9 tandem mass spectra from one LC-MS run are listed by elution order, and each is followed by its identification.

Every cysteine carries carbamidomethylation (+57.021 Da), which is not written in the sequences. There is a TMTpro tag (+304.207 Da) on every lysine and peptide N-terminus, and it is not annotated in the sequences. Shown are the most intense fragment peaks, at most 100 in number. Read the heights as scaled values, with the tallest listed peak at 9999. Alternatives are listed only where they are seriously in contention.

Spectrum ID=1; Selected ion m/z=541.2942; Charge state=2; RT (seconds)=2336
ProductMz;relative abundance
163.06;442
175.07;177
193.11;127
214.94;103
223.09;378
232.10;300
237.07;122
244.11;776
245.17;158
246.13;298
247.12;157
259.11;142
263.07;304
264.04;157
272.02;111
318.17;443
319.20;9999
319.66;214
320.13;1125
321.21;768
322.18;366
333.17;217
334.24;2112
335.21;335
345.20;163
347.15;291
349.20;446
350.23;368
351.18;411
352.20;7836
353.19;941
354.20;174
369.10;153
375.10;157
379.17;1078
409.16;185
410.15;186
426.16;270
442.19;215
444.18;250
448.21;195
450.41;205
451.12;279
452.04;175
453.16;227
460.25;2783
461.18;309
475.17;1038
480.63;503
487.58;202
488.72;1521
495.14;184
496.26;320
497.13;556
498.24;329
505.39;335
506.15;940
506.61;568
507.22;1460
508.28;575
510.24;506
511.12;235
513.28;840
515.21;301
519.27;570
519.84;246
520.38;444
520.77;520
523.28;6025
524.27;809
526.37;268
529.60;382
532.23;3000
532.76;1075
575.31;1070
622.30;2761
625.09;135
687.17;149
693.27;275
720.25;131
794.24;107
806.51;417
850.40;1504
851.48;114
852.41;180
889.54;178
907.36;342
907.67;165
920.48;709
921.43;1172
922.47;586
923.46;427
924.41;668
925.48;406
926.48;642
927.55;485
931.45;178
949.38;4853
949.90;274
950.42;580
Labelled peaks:
- prec-H2O 2+, 532.23
- y4, 460.25
- b3, 622.30
- b2, 507.22
- y5, 575.31
- b2 isotope, 508.28
- b5, 806.51
- b6, 907.36
- y4 isotope, 461.18
- b4, 693.27
- y4-H2O, 442.19
Matches:
#1 SDDALTR 90%
Intensity explained: 17%
From protein: Desferrioxamine E biosynthesis protein DesD, Siderophore synthetase superfamily, group C, Siderophore synthetase component, ligase (KY5_2924, A0A291Q8I5)
Taxon: Streptomyces formicae

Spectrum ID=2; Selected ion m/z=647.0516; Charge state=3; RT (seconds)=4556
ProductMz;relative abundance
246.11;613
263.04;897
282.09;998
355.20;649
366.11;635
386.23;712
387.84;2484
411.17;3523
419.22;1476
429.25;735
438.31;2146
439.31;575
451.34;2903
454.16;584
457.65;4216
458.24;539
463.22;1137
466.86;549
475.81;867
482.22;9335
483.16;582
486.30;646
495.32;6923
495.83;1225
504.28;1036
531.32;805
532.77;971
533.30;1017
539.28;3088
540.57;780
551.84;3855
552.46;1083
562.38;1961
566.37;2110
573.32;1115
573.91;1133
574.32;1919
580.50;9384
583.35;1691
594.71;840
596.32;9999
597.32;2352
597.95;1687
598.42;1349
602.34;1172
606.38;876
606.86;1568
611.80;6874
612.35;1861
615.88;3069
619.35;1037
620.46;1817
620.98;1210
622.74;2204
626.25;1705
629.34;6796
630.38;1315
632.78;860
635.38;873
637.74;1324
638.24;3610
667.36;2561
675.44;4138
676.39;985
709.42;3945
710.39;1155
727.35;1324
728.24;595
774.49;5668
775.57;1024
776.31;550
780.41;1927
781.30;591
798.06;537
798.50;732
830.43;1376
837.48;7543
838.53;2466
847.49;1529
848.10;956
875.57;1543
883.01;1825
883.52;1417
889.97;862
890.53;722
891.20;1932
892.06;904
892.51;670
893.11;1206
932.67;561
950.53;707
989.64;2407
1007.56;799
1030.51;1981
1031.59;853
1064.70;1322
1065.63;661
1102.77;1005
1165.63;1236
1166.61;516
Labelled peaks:
- y6, 596.32
- b10 2+, 580.50
- y4, 482.22
- y9, 837.48
- b5, 774.49
- b4, 675.44
- y7, 709.42
- b9 2+, 551.84
- y5, 539.28
- b11 2+, 615.88
- y9 isotope, 838.53
- b8, 989.64
- y6 isotope, 597.32
- b3, 562.38
- y8, 780.41
- b17 2+, 883.01
- y13 2+, 583.35
- b6, 875.57
- b16 2+, 847.49
- y9 2+, 419.22
- y12, 1064.70
- y13, 1165.63
- y7 isotope, 710.39
- b2, 463.22
- y11 2+, 504.28
- b5 isotope, 775.57
- y12 2+, 533.30
- b9, 1102.77
- b4 isotope, 676.39
- y10 2+, 475.81
- y14 2+, 632.78
- y11, 1007.56
- y10, 950.53
- y12 isotope, 1065.63
- y7 2+, 355.20
- y2, 246.11
- y8 isotope, 781.30
- y4 isotope, 483.16
- b7, 932.67
- b15 2+, 798.06
- y13 isotope, 1166.61
Matches:
#1 GTVLVTGGLGALGGHVAR 99%
Intensity explained: 50%
From protein: Malonyl CoA-acyl carrier protein transacylase (KY5_7335, A0A291QLL4)
Taxon: Streptomyces formicae

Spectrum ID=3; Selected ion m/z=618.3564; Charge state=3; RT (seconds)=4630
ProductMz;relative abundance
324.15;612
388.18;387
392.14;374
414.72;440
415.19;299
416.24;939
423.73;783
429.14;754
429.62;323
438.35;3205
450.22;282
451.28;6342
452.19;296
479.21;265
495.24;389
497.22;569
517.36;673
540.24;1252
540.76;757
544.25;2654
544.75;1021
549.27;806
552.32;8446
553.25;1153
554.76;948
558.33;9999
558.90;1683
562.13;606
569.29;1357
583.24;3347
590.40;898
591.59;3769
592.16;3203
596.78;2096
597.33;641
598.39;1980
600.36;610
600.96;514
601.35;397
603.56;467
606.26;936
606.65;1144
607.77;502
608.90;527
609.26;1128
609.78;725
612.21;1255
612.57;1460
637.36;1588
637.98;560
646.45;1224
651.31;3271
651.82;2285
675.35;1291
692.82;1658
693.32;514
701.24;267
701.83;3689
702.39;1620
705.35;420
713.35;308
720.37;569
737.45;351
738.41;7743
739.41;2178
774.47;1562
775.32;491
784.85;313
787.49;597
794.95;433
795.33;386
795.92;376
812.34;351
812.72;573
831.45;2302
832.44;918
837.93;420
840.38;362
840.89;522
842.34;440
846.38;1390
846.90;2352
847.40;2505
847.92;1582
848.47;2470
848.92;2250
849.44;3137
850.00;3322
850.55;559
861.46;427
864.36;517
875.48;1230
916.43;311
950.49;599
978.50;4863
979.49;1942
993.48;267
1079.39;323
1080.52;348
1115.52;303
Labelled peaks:
- b8 2+, 558.33
- y2, 552.32
- y3, 738.41
- y1, 451.28
- b7, 978.50
- b10 2+, 701.83
- b9 2+, 651.31
- y4 2+, 438.35
- b3-H2O, 544.25
- b6, 831.45
- b7 isotope, 979.49
- b10-H2O 2+, 692.82
- y8-H2O 2+, 637.36
- b5, 774.47
- prec-H2O 3+, 612.57
- b4, 675.35
- y6 2+, 540.24
- y4, 875.48
- y8 2+, 646.45
- y2 isotope, 553.25
- b6 2+, 416.24
- b6 isotope, 832.44
- b8-H2O 2+, 549.27
- y3-H2O, 720.37
- b5 isotope, 775.32
- b8, 1115.52
- b2-H2O, 415.19
- y1 isotope, 452.19
Matches:
#1 AGELVGFHWTK 99%
Intensity explained: 50%
From protein: Mycothiol acetyltransferase (mshD, A0A291QAJ3)
Taxon: Streptomyces formicae

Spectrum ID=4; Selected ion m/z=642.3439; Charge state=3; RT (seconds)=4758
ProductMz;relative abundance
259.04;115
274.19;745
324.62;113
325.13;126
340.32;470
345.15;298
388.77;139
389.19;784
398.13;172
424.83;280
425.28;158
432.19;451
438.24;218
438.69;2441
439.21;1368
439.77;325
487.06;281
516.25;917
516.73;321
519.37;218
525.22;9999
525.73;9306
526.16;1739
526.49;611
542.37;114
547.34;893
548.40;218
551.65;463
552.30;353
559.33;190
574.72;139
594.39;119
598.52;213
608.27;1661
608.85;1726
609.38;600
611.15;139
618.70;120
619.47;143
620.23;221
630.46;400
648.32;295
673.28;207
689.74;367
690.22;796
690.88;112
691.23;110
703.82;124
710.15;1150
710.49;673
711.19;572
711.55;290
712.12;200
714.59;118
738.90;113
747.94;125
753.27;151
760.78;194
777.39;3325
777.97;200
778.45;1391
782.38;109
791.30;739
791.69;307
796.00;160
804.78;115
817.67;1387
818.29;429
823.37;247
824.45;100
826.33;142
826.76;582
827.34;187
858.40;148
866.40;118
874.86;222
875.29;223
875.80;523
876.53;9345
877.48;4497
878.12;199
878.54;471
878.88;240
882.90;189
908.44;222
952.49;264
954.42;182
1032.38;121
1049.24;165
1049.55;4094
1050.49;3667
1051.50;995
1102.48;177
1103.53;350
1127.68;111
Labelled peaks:
- y9 2+, 525.22
- b5, 876.53
- b5 isotope, 877.48
- y9, 1049.55
- b4, 777.39
- b5 2+, 438.69
- b8 2+, 608.27
- b12-H2O 2+, 817.67
- y9-H2O 2+, 516.25
- y5, 547.34
- y2, 274.19
- y6, 710.49
- y4, 432.19
- y3, 345.15
- b3, 648.32
- y8, 952.49
- y7, 823.37
- y5 isotope, 548.40
- b2, 519.37
- y7 isotope, 824.45
Matches:
#1 TLEEVPELYDSAVR 99%
Intensity explained: 52%

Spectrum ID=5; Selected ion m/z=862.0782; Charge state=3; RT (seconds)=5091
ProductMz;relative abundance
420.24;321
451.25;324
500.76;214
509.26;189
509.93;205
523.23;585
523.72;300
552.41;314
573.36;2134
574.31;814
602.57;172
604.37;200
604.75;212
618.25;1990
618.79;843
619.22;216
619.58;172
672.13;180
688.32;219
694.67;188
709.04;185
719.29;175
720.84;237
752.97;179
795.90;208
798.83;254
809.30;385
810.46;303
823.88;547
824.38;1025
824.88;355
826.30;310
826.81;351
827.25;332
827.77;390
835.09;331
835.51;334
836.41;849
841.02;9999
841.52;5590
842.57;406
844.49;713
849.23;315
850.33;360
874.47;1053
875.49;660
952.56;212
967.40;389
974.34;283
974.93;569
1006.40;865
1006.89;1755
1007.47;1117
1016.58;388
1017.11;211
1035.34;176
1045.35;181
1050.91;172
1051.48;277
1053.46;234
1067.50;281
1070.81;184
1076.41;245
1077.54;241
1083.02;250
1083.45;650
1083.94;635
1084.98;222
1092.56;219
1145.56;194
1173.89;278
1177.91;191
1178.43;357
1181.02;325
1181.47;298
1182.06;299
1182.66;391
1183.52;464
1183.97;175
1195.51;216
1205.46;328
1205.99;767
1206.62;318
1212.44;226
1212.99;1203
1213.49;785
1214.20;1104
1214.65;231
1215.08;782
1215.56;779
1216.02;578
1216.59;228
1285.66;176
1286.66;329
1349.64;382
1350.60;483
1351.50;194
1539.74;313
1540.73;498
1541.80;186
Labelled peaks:
- y5 or y10 2+, 573.36
- b7 2+, 618.25
- b14 2+, 1006.89
- y7, 874.47
- y7 isotope, 875.49
- y12, 1349.64
- b1, 420.24
- y18 2+, 1083.02
- y6, 688.32
- y16 2+, 952.56
- y10, 1145.56
Matches:
#1 DNFWRPDM(ox)GGVDWDGVLER 90%
Intensity explained: 16%
From protein: Tricorn protease homolog (KY5_2665c, A0A291Q885)
Taxon: Streptomyces formicae

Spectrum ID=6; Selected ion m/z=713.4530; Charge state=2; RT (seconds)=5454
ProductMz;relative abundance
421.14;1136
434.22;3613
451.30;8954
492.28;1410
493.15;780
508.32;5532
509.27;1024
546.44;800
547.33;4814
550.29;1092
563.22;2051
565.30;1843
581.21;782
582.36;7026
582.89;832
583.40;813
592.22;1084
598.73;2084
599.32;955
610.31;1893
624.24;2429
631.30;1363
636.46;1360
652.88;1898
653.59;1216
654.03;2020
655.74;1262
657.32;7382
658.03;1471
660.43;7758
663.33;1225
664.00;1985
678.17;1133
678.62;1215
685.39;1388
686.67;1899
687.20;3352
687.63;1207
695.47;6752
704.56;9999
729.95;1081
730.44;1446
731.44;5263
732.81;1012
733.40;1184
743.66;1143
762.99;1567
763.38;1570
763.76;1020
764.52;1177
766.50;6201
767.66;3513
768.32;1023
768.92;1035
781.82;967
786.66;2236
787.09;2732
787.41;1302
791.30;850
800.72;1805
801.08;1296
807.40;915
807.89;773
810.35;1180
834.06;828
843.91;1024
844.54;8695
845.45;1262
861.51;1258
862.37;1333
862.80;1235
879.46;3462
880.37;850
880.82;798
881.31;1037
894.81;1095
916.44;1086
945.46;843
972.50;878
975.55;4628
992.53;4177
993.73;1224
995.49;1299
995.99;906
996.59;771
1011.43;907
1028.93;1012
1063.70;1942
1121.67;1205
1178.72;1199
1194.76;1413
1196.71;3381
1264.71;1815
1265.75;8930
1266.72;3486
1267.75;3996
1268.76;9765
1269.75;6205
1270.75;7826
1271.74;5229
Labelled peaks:
- prec-H2O 2+, 704.56
- y1, 451.30
- b5, 844.54
- b3, 660.43
- y2, 582.36
- y3, 695.47
- y4, 766.50
- b4, 731.44
- b2, 547.33
- b6, 975.55
- y6, 992.53
- b1, 434.22
- y4 isotope, 767.66
- y5, 879.46
- y2-NH3, 565.30
- b5 isotope, 845.45
- y5 isotope, 880.37
Matches:
#1 ELLALMK 99%
Intensity explained: 36%
From protein: Guanylate kinase (gmk, A0A291Q3D7)
Taxon: Streptomyces formicae

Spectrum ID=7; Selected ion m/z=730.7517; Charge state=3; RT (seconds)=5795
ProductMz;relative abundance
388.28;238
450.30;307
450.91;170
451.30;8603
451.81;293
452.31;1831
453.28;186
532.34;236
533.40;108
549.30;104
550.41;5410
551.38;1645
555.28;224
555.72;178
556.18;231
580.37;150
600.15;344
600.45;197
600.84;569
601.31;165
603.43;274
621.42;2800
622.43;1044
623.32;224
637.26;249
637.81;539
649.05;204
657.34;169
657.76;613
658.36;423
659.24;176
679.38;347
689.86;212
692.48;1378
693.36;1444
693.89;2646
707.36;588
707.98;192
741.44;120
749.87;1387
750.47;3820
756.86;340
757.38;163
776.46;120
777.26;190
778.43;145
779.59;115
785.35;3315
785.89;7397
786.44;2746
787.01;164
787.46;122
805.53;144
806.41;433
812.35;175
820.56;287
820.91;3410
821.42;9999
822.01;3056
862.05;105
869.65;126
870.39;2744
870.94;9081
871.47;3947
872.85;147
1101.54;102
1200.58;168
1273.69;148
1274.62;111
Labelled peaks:
- b14 2+, 821.42
- b15 2+, 870.94
- y1, 451.30
- b13 2+, 785.89
- y2, 550.41
- y3, 621.42
- y2 isotope, 551.38
- b11 2+, 693.36
- b12 2+, 749.87
- y4, 692.48
- y3 isotope, 622.43
- b10 2+, 657.76
- y3-H2O, 603.43
- y2-H2O, 532.34
- b10-H2O 2+, 649.05
- y2-H2O isotope, 533.40
Matches:
#1 NGFYGSGLVDALAAVK 90%
Intensity explained: 58%
From protein: Secreted subtilisin-like protease (KY5_1731, A0A291Q4X0)
Taxon: Streptomyces formicae

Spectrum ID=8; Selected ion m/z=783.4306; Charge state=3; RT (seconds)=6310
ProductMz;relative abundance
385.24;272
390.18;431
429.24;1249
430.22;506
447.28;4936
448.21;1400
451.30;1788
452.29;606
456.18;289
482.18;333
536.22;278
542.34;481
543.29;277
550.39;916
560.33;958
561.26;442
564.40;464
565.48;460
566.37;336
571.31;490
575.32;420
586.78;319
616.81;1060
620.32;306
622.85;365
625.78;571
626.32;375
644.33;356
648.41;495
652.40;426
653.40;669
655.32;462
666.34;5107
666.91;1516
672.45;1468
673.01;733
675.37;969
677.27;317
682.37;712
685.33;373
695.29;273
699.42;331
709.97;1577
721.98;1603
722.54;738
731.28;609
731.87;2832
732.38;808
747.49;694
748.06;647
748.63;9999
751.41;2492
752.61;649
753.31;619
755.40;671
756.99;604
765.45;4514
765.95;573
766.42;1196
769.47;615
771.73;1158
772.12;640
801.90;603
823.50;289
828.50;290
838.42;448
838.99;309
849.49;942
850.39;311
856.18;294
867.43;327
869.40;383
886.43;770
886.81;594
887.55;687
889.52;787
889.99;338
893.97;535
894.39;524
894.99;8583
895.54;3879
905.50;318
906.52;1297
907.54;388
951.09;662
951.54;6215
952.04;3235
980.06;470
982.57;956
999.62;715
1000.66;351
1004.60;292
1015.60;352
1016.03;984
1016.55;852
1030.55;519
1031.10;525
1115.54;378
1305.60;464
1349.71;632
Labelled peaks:
- b14 2+, 894.99
- b15 2+, 951.54
- b10-H2O 2+, 666.34
- y4, 447.28
- b11 2+, 731.87
- b4, 751.41
- y4 isotope, 448.21
- y4-H2O, 429.24
- b9-H2O 2+, 616.81
- b10 2+, 675.37
- y5, 560.33
- y9-NH3, 982.57
- y9, 999.62
- b10, 1349.71
- y7-H2O, 769.47
- y5-H2O, 542.34
- y5 isotope, 561.26
- y3, 390.18
- y9 isotope, 1000.66
Matches:
#1 FEGIPDDATVLVNILGTNR 90%
Intensity explained: 37%
From protein: Choice-of-anchor A family protein (KY5_0764, A0A291Q2F1)
Taxon: Streptomyces formicae

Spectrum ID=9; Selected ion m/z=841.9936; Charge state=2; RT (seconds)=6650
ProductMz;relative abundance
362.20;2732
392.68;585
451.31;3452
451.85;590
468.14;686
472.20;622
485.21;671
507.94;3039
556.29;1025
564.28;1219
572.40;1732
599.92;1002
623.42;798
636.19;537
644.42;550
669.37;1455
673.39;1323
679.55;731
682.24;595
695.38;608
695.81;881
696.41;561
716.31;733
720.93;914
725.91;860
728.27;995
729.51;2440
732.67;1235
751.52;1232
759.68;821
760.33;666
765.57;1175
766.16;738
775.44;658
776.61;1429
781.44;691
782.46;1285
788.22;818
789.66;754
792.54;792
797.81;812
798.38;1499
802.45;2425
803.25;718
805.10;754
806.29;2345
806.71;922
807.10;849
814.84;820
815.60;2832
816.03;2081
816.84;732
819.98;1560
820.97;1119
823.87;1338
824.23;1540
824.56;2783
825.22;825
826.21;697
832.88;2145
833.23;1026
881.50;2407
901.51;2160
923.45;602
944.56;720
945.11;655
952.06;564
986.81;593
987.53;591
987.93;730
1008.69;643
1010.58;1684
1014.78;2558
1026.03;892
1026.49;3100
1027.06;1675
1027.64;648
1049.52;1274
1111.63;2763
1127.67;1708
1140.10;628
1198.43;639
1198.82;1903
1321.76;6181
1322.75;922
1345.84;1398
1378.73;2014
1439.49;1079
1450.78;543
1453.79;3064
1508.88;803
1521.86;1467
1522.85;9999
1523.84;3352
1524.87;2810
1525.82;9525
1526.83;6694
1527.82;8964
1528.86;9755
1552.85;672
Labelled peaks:
- y11, 1321.76
- y9, 1111.63
- b1, 362.20
- b5, 802.45
- y7, 881.50
- b6, 901.51
- prec-H2O 2+, 832.88
- b9, 1198.82
- b3, 572.40
- b8, 1127.67
- y8, 1010.58
- y5, 669.37
- b10, 1345.84
- b4, 673.39
- y6, 782.46
- y4, 556.29
- y11 isotope, 1322.75
- b11, 1508.88
- b5 isotope, 803.25
- y3-NH3, 468.14
- y3, 485.21
Matches:
#1 GPLTEVLLAFYR 99%
Intensity explained: 22%
From protein: Mycothiol-dependent maleylpyruvate isomerase metal-binding domain-containing protein (KY5_5801, A0A291QGI3)
Taxon: Streptomyces formicae

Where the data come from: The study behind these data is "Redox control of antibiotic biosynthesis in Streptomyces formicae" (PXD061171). Organism: Streptomyces formicae. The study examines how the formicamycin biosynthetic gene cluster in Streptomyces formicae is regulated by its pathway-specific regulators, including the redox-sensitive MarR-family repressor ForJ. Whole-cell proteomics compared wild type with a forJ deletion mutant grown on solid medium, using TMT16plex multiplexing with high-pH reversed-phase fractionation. The sample: material: whole-cell biomass; medium: SFM agar; time: 5 days growth. The enzyme used for digestion was trypsin. Acquired on Orbitrap Eclipse with CID. Low-resolution MS/MS; allow 0.5 m/z on fragment masses.